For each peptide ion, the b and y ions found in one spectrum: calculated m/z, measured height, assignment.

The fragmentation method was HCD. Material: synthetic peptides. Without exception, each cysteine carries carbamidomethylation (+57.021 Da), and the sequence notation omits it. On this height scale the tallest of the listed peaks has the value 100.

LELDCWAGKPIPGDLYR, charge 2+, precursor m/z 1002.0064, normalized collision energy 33
175.119 / 48 = y1
243.134 / 37 = b2
338.182 / 11 = y2
356.218 / 10 = b3
451.266 / 45 = y3
471.245 / 15 = b4
720.367 / 59 = y6
930.504 / 100 = y8
1115.621 / 35 = y10
1186.658 / 30 = y11

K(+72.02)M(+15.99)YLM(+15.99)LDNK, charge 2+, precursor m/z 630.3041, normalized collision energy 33
147.113 / 49 = y1
261.156 / 94 = y2
348.159 / 79 = b2
376.183 / 32 = y3
386.174 / 5 = b5++
489.267 / 31 = y4
511.222 / 43 = b3
624.306 / 26 = b4
636.302 / 40 = y5
749.386 / 36 = y6
771.342 / 19 = b5
912.450 / 100 = y7
999.453 / 8 = b7
1059.485 / 21 = y8

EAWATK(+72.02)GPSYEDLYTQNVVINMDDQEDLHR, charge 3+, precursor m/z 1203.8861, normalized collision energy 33
175.119 / 66 = y1
201.087 / 15 = b2
312.178 / 32 = y2
387.166 / 48 = b3
425.262 / 70 = y3
458.203 / 20 = b4
540.289 / 23 = y4
636.767 / 9 = y10++
669.331 / 11 = y5
797.390 / 84 = y6
816.389 / 8 = b7
912.417 / 56 = y7
913.429 / 27 = y15++
1027.444 / 48 = y8
1158.484 / 41 = y9
1272.527 / 95 = y10
1385.611 / 100 = y11
1484.680 / 84 = y12
1583.748 / 22 = y13
1697.791 / 20 = y14
1926.897 / 10 = y16

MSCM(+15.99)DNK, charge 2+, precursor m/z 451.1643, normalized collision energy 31
147.113 / 92 = y1
219.080 / 58 = b2
261.156 / 100 = y2
376.183 / 30 = y3
523.218 / 21 = y4

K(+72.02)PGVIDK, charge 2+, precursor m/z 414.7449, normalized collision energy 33
147.113 / 35 = y1
262.140 / 48 = y2
298.176 / 11 = b2
314.687 / 29 = y6++
355.198 / 23 = b3
375.224 / 35 = y3
454.266 / 21 = b4
474.292 / 8 = y4
531.314 / 40 = y5
567.350 / 4 = b5
628.366 / 100 = y6
682.377 / 4 = b6

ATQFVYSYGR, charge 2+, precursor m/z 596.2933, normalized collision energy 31
173.092 / 20 = b2
175.119 / 21 = y1
232.140 / 10 = y2
301.151 / 19 = b3
395.204 / 17 = y3
448.219 / 17 = b4
482.236 / 38 = y4
547.287 / 3 = b5
645.299 / 100 = y5
744.367 / 63 = y6
891.436 / 78 = y7
1019.495 / 20 = y8
1120.542 / 1 = y9

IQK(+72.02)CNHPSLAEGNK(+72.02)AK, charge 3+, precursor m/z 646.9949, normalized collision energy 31
147.113 / 72 = y1
218.150 / 71 = y2
242.150 / 83 = b2
358.673 / 2 = b5++
395.209 / 12 = y7++
418.266 / 30 = y3
442.266 / 38 = b3
543.793 / 45 = y10++
589.330 / 57 = y5
612.323 / 43 = y11++
669.344 / 5 = y12++
718.373 / 91 = y6
789.410 / 55 = y7
849.417 / 22 = y14++
853.398 / 38 = b6
902.494 / 15 = y8
950.451 / 2 = b7
989.526 / 32 = y9
1037.483 / 34 = b8
1086.579 / 100 = y10
1223.638 / 3 = y11

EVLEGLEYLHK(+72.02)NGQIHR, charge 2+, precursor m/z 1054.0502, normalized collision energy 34
175.119 / 38 = y1
229.118 / 40 = b2
312.178 / 22 = y2
342.202 / 16 = b3
425.262 / 11 = y3
528.266 / 14 = b5
531.284 / 19 = y8++
610.342 / 14 = y5
724.385 / 33 = y6
770.393 / 7 = b7
790.421 / 7 = y12++
818.931 / 15 = y13++
883.453 / 8 = y14++
924.501 / 52 = y7
933.456 / 14 = b8
939.995 / 10 = y15++
1061.560 / 100 = y8
1174.644 / 42 = y9
1337.707 / 46 = y10
1466.750 / 39 = y11
1636.855 / 28 = y13
1765.898 / 19 = y14

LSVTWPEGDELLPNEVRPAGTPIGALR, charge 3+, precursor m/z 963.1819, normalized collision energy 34
175.119 / 6 = y1
201.123 / 8 = b2
300.192 / 1 = b3
401.239 / 6 = b4
416.262 / 1 = y4
428.256 / 1 = y9++
554.833 / 1 = y11++
587.319 / 1 = b5
604.367 / 2 = y12++
626.398 / 2 = y6
668.888 / 1 = y13++
774.436 / 17 = y15++
830.978 / 6 = y16++
887.520 / 6 = y17++
952.042 / 14 = y18++
952.557 / 19 = y10
1009.555 / 3 = y19++
1038.066 / 13 = y20++
1102.587 / 8 = y21++
1151.114 / 100 = y22++
1207.727 / 2 = y12
1244.153 / 9 = y23++
1294.677 / 6 = y24++
1437.726 / 1 = b13
1547.865 / 1 = y15

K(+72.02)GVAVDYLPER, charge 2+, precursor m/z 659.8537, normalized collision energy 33
175.119 / 30 = y1
258.145 / 55 = b2
304.162 / 2 = y2
357.213 / 93 = b3
401.214 / 40 = y3
428.250 / 20 = b4
514.298 / 16 = y4
527.319 / 3 = b5
677.362 / 51 = y5
792.389 / 58 = y6
805.409 / 2 = b7
891.457 / 54 = y7
962.494 / 100 = y8
1061.563 / 31 = y9
1118.584 / 43 = y10

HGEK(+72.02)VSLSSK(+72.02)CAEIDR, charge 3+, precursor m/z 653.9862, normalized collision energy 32
175.119 / 100 = y1
195.088 / 10 = b2
262.627 / 4 = b4++
290.146 / 18 = y2
312.161 / 11 = b5++
355.677 / 39 = b6++
403.230 / 25 = y3
455.735 / 8 = b8++
499.251 / 8 = b9++
524.246 / 20 = b4
525.748 / 2 = y8++
532.273 / 39 = y4
599.309 / 2 = b10++
603.310 / 68 = y5
623.315 / 54 = b5
625.806 / 5 = y10++
679.324 / 4 = b11++
710.347 / 24 = b6
818.914 / 11 = y13++
823.431 / 29 = b7
883.435 / 2 = y14++
910.463 / 21 = b8
997.495 / 23 = b9
1050.488 / 3 = y8
1197.611 / 5 = b10
1250.604 / 3 = y10